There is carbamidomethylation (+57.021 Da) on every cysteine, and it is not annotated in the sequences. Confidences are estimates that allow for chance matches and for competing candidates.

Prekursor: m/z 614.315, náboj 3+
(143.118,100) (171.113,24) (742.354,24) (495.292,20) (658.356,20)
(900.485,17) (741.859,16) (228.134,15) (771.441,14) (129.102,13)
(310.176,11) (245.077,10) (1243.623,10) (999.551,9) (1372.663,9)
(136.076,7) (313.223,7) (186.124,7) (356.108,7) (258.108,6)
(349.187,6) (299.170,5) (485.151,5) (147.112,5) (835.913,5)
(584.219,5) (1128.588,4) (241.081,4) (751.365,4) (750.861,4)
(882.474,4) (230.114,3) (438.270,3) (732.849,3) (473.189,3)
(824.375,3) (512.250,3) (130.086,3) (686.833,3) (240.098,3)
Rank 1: GLGIQEDEVELYGKYK
How sure: 99%
Modified residues: none | Elemental formula: C83H129N19O28 | Intensity explained: 93% | Backbone bonds with an ion: 14 of 15 | Residues the ladder does not order: G1-L2
Fragment matches:
ion	m/z
y1-H2O+	129.102
y1-NH3+	130.086
immonium Y	136.076
a2+	143.118
y1+	147.112
b2+	171.113
GK internal	186.124
b3+	228.134
QE-CO internal	230.114
QE-H2O internal	240.098
ED internal	245.077
QE internal	258.108
GIQ internal	299.170
y2+	310.176
YGK internal	349.187
y3+	438.270
EDEV internal	473.189
y4+	495.292
YGKY internal	512.250
y5+	658.356
y11++	686.833
y12-H2O++	741.859
y12-NH3++	742.354
y12++	750.861
y12++ isotope	751.365
y6+	771.441
b8-H2O+	824.375
y14++	835.913
y7-H2O+	882.474
y7+	900.485
y8+	999.551
y9+	1128.588
y10+	1243.623
y11+	1372.663

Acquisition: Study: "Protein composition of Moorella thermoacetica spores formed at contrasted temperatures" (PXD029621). Material from Moorella thermoacetica ATCC 39073 was analysed. Experimental condition: strain: ATCC 39073; material: spores; treatment: sporulation at 55 °C; medium: meat liver agar; extract: total spore protein extract. The enzyme used for digestion was trypsin. Measured on Exactive Plus (HCD).